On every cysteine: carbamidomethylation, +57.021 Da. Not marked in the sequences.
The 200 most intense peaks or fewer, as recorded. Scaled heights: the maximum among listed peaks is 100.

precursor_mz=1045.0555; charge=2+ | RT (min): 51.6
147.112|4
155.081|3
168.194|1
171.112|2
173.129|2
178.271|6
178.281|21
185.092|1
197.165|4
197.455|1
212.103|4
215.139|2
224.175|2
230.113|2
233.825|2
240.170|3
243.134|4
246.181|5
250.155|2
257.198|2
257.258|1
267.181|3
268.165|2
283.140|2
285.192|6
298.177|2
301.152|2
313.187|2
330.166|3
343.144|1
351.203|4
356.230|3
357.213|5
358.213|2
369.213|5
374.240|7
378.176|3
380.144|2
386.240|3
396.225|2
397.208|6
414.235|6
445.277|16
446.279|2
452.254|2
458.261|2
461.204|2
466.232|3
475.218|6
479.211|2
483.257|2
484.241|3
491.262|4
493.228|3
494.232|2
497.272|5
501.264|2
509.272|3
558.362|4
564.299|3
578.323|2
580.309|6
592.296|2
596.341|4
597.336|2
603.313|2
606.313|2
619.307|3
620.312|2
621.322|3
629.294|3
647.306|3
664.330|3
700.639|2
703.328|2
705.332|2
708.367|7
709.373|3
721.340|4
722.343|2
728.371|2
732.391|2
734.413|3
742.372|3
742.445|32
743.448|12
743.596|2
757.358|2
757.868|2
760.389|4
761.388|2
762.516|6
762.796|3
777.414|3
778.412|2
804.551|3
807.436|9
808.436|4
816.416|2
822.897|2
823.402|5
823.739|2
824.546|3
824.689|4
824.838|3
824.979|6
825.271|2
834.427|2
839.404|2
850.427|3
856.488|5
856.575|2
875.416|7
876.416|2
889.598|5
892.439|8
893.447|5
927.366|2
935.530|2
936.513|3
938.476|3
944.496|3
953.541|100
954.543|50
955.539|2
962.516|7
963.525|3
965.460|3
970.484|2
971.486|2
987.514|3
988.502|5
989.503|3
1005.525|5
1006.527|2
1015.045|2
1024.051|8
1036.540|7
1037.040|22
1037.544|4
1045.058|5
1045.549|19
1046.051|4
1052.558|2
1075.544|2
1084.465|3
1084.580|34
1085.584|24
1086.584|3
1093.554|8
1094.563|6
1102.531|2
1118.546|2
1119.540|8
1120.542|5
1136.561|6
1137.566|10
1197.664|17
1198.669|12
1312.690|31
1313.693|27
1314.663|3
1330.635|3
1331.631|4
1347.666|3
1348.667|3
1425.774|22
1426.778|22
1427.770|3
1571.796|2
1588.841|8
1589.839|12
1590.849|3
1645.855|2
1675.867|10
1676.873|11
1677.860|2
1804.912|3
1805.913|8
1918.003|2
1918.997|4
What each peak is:
ion	m/z
y1 +K	147.11
y2 +V	246.18
y3 +Q	374.24
y4 +A	445.28
y5 +L	558.36
y7 +PS	742.45
y8 +N	856.49
y9 +P	953.54
y10 +M	1084.58
y11 +L	1197.66
y12 +D	1312.69
y13 +L	1425.77
y14 +Y	1588.84
y15 +S	1675.87
y16 +E	1804.91
y17 +L	1918.00
b2 +(carb)-KL	285.19
b3 +E	414.24
b4 +S	501.26
b5 +Y	664.33
b6 +L	777.41
b7 +D	892.44
b8 +L	1005.53
b9 +M	1136.56
b11 +PN	1347.67
y3-H2O	356.23
y3-NH3	357.21
y9-H2O	935.53
y9-NH3	936.51
b2-H2O	267.18
b2-NH3	268.17
b3-H2O	396.23
b3-NH3	397.21
b4-H2O	483.26
b4-NH3	484.24
b5-NH3	647.31
b6-NH3	760.39
b7-NH3	875.42
b8-H2O	987.51
b8-NH3	988.50
b9-H2O	1118.55
b9-NH3	1119.54
b11-NH3	1330.64
b13-NH3++	757.87
a2	257.20
a3	386.24
prec-NH3++	1036.54
prec++	1045.06
internal PS	185.09
internal PN	212.10
internal LE-CO	215.14
internal LE	243.13
internal PSL	298.18
internal LAQ	313.19
internal LES	330.17
internal MPN	343.14
internal PSLA	369.21
internal ESY	380.14
internal SYLD	479.21
internal LESY	493.23
internal PSLAQ	497.27
internal PNPSL	509.27
internal PNPSLA	580.31
internal PSLAQV	596.34
y4 13C	446.28
y7 13C	743.45
b6-NH3 13C	761.39
b6 13C	778.41
b7-NH3 13C	876.42
b7 13C	893.45
y9 13C	954.54
y9 13C2	955.54
b8-NH3 13C	989.50
b8 13C	1006.53
y10 13C	1085.58
y10 13C2	1086.58
b9-NH3 13C	1120.54
y11 13C	1198.67
y12 13C	1313.69
b11-NH3 13C	1331.63
b11 13C	1348.67
y13 13C	1426.78
y13 13C2	1427.77
y14 13C	1589.84
y14 13C2	1590.85
y15 13C	1676.87
y17 13C	1919.00
Call: (carb)-KLESYLDLMPNPSLAQVK
Confidence: fairly high, 90%
Monoisotopic mass: 2088.0925 Da
Protein match: HAUS augmin-like complex subunit 1 (HAUS1, Q96CS2)
Residues: 237-254
Protein's organism: Homo sapiens
Measured neutral mass: 2088.096 Da

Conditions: Species in the dataset: Homo sapiens and Mus musculus. Recorded for this sample: genotype: JMJD5 wild type. Digestion protease: trypsin. Instrument = Orbitrap Fusion Lumos; fragmentation = HCD.